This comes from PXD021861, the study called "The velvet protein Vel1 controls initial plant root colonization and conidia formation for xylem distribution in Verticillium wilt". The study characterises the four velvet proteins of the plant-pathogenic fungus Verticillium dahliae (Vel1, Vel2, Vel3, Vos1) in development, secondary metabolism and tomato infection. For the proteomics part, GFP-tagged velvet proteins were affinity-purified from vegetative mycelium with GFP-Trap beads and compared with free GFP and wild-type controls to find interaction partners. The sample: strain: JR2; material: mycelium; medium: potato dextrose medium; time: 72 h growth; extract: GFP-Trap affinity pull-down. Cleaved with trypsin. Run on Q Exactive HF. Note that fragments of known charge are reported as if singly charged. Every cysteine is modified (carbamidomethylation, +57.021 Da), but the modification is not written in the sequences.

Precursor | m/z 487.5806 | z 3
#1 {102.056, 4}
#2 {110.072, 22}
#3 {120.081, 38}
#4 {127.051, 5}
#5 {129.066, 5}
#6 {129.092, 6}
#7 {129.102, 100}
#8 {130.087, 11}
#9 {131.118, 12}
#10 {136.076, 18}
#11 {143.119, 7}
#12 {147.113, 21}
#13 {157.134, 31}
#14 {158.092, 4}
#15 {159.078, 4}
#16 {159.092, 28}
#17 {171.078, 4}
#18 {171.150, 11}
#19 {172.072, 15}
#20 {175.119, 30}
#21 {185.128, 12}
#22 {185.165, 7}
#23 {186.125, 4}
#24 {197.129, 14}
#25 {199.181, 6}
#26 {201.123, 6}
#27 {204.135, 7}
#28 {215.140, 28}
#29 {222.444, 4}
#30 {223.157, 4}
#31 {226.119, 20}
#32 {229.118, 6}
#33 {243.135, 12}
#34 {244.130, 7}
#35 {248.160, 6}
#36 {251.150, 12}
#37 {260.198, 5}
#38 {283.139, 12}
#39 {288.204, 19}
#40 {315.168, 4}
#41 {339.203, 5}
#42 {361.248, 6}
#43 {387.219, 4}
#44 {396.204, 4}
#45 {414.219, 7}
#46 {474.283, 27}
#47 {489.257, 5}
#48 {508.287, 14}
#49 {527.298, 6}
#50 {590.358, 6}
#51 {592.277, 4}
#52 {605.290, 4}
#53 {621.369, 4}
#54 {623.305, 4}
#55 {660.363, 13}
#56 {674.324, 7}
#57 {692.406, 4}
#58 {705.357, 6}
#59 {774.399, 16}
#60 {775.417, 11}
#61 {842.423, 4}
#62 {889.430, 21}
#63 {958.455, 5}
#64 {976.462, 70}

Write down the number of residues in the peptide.
Residue count: 12.

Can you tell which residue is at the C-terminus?
It is arginine (R).

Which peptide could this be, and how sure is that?
LAGDKSDNWWLR
Probability correct: 99%

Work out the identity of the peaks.
- 976.462: y7
- 157.134: a2
- 175.119: y1
- 159.092: W immonium
- 474.283: y3
- 889.430: y6
- 288.204: y2
- 774.399: y5
- 660.363: y4
- 243.135: b5++
- 185.128: b2
- 674.324: y11++
- 958.455: y7-H2O
- 158.092: y1-NH3